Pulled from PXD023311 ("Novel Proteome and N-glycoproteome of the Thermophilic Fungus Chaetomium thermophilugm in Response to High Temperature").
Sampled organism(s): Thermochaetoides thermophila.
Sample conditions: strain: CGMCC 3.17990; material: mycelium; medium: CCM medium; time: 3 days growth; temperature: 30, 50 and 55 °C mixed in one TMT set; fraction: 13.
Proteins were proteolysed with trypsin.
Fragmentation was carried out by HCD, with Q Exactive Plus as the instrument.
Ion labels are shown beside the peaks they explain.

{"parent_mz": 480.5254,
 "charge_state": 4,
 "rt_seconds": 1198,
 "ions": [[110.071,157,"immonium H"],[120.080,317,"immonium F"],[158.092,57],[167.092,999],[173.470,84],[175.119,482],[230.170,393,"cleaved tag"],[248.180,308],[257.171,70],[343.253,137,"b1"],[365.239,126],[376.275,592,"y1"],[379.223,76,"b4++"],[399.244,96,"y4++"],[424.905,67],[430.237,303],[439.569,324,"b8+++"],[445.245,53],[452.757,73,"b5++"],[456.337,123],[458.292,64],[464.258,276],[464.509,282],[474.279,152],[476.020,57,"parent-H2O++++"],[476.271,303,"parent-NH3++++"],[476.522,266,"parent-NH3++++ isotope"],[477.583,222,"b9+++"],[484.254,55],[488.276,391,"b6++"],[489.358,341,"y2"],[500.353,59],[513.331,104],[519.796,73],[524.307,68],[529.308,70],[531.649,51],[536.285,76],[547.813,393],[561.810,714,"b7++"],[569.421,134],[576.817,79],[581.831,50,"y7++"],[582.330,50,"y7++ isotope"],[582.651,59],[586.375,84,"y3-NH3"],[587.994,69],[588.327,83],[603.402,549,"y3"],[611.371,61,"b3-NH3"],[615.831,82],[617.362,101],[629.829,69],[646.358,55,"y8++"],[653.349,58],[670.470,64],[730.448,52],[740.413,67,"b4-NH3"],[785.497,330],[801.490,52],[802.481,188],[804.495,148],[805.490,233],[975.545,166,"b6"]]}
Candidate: (tmt)-IREEFAFH(cam)NLK(tmt) (0.90)
Theoretical neutral mass: 1918.0831 Da
Share of listed intensity explained: 47%
Backbone bonds with an ion: 9 of 10
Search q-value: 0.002
Protein: Putative GTP binding protein (CTHT_0001700, G0RZ49)
Location: 197-207
Neutral mass: 1918.072 Da
Stretches of unproven order: R2-E3